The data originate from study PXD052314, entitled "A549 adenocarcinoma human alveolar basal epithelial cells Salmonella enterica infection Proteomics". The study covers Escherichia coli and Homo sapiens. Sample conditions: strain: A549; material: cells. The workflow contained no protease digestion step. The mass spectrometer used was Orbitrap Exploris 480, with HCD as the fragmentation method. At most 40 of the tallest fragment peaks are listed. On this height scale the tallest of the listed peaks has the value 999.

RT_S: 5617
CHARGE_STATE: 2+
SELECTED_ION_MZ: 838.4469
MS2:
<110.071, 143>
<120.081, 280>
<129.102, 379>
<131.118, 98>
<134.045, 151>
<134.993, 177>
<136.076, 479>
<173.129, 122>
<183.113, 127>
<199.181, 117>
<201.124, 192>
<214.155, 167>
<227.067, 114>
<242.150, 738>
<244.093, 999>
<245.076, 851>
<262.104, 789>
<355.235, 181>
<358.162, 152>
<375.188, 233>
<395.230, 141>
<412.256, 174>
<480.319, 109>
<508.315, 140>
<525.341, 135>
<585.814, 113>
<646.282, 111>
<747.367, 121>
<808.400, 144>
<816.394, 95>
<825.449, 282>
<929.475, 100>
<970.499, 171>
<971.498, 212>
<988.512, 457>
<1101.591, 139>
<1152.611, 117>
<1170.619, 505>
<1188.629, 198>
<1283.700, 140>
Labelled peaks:
244.093	y(2)-H2O
245.076	y(2)-NH3
262.104	y(2)
242.150	b(2)
1170.619	b(11)-H2O
136.076	imm Y
988.512	b(9)
825.449	b(8)
375.188	y(3)
1188.629	b(11)
201.124	int. LS
355.235	b(3)
412.256	b(4)
970.499	b(9)-H2O
214.155	a(2)
358.162	y(3)-NH3
134.045	y(1)
395.230	b(4)-NH3
508.315	b(5)-NH3
1283.700	b(12)-H2O
1101.591	b(10)
525.341	b(5)
183.113	int. LS-H2O
173.129	int. LS-CO
Possible sequences:
- QLIGIQDGYLSLLQD (almost certain)
Mods: none | Calculated mass: 1674.8829 Da | Mass error: -2.1 ppm | Share of listed intensity explained: 76% | Bonds covered: 11 of 14 | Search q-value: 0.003 | Precursor neutral mass: 1674.879 Da | Order not shown by the fragments: Q1-L2, Q6-G8